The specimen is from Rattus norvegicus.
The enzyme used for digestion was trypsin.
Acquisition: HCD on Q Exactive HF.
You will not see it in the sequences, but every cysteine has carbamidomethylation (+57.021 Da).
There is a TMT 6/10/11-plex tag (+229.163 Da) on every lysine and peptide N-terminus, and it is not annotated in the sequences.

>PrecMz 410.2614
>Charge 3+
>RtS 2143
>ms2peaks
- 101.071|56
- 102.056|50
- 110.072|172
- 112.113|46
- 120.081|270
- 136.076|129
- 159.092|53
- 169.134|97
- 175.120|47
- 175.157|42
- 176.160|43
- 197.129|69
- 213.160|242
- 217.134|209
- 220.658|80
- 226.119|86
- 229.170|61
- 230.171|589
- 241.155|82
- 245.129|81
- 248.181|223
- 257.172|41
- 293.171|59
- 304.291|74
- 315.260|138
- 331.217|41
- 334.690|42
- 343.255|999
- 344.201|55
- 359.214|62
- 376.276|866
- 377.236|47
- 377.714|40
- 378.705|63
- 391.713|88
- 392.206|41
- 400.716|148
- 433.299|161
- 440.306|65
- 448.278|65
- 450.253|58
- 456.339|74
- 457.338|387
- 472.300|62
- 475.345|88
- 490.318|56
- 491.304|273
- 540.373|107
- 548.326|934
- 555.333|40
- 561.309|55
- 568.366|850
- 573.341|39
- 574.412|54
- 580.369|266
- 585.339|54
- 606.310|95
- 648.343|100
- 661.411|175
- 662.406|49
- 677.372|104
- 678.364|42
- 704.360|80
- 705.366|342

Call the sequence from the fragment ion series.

In neutral form, the 3+ precursor at m/z 410.2614 has a mass of 1227.762 Da.

Take water plus a proton (19.018) as the start and read the y series from the C-terminus:
y1 376.276: +357.258 = K(+229.16)
y2 491.304: +115.028 = D
y3 548.326: +57.022 = G
y4 661.411: +113.085 = L/I
Delta mass, final y ion to intact peptide (MH+): 567.36 = a stretch of undetermined residues

b ladder from the N-terminus, baseline proton = 1.007:
b1 343.255: +342.248 = L/I with the terminal +229.16
b2 440.306: +97.051 = P
b3 568.366: +128.060 = Q

The matching sequence is IPQIGDK, which has a calculated mass of 1227.759 Da. Caveat: nothing in these steps tells L from I.

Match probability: 99%
Fragment matches: 343.255 is b1; 548.326 is y3; 376.276 is y1; 568.366 is b3; 230.171 is tag ion; 491.304 is y2; 661.411 is y4; 315.260 is a1; 540.373 is a3; 226.119 is internal PQ; 440.306 is b2; 101.071 is imm. Q